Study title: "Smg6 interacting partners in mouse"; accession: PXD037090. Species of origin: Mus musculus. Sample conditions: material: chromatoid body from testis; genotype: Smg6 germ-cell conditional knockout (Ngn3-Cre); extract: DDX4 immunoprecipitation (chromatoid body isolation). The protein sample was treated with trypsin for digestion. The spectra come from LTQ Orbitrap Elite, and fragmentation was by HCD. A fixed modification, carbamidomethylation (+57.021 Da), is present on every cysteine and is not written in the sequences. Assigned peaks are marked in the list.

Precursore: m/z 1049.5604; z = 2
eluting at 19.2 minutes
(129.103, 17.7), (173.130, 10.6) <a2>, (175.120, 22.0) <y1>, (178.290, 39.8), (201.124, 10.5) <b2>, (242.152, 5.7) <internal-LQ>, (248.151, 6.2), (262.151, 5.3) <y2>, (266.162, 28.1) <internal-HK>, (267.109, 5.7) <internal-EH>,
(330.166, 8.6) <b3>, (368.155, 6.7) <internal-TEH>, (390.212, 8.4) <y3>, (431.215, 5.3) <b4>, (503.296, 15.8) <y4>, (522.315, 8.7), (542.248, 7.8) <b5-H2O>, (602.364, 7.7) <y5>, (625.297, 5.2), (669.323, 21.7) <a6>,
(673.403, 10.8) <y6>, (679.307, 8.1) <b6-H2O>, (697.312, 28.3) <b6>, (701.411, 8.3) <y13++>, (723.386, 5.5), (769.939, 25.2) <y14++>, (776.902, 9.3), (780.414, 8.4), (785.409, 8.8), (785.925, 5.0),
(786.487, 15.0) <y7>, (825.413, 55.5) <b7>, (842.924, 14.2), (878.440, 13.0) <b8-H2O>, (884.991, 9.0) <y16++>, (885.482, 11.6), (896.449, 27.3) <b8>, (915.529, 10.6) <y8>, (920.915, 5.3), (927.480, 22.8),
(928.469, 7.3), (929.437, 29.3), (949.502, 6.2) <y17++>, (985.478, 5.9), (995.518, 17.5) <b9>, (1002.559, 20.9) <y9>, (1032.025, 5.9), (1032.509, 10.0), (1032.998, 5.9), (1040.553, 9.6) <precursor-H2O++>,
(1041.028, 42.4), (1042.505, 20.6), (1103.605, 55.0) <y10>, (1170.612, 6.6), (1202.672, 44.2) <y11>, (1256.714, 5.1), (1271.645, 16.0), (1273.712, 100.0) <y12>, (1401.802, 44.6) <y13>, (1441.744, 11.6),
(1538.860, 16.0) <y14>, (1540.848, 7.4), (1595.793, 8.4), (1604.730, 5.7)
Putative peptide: SLETEHKAVTSEIAVLQSR
Estimated confidence: high, 99%
Runners-up: none
Chemical formula: C89H152N26O32; Error: -0.2 ppm; Share of listed intensity explained: 66%; Cleavages seen: 17 of 18; Protein: Dolichyl-diphosphooligosaccharide--protein glycosyltransferase subunit 1 (Rpn1, Q91YQ5); Location: 519-537; Species: Mus musculus
Further peaks fit a co-eluting peptide: EGLDDQGLTKDFGNSPLHR/2 at m/z 1050.01, with y4 522.32, y7 780.41, y8 927.48, y9 1042.51, y10 1170.61, y11 1271.65